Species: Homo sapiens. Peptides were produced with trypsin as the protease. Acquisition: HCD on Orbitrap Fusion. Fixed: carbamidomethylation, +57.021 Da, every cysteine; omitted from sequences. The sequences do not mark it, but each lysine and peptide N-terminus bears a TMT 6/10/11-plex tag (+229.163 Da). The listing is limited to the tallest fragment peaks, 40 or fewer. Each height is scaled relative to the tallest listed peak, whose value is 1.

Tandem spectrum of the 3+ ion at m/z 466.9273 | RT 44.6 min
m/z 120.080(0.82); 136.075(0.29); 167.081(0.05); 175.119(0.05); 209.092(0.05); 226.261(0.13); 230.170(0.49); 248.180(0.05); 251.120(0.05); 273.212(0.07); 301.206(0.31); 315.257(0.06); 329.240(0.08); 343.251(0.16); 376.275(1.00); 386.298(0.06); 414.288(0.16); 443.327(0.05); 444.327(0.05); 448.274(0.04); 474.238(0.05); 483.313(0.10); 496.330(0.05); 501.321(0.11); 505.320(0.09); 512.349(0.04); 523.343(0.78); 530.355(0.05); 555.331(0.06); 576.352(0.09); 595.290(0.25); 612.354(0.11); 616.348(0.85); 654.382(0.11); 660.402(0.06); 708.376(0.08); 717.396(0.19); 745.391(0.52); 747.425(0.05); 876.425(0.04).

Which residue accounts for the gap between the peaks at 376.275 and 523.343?
Peak-to-peak difference 147.068; matches phenylalanine (F), residue mass 147.068.

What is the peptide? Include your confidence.
AISDEMFK (almost certain)

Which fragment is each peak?
mz,ion
120.080,imm F
230.170,whole tag
273.212,a1
301.206,b1
376.275,y1
386.298,a2
414.288,b2
483.313,b3-H2O
501.321,b3
523.343,y2
616.348,b4
654.382,y3
717.396,a5
745.391,b5
876.425,b6

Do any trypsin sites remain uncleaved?
None were missed.

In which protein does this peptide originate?
Dystonin (DST, Q03001), residues 1241 to 1248.